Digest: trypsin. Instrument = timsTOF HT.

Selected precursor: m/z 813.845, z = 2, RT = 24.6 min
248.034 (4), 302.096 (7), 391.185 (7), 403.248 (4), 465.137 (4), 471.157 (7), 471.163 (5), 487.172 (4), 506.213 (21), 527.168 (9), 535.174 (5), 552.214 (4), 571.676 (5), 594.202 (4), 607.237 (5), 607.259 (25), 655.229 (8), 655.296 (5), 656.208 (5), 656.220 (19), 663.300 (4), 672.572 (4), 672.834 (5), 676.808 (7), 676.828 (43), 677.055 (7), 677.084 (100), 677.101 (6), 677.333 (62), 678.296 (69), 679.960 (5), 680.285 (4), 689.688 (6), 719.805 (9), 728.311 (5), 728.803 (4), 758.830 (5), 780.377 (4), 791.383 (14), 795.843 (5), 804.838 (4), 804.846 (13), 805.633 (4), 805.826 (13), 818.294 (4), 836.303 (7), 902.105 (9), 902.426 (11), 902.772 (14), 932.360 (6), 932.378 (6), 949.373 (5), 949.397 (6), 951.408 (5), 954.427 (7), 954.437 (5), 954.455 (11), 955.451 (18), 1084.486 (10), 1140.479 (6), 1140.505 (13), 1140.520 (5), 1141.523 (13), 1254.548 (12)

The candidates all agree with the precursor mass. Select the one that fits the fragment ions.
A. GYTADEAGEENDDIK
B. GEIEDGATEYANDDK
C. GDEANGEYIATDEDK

C, peptide GDEANGEYIATDEDK.

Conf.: 99%
Peak assignments:
y3	391.185
y4	506.213
y5	607.259
y6	678.296
y7	791.383
y8	954.437
y10	1140.505
y11	1254.548
y12(2+)	663.300
b3	302.096
b5	487.172
b8	836.303
b9	949.397
b6-NH3	527.168
b7-H2O	655.229
b7-NH3	656.220
b8-H2O	818.294
b9-NH3	932.360
parent-H2O(2+)	804.838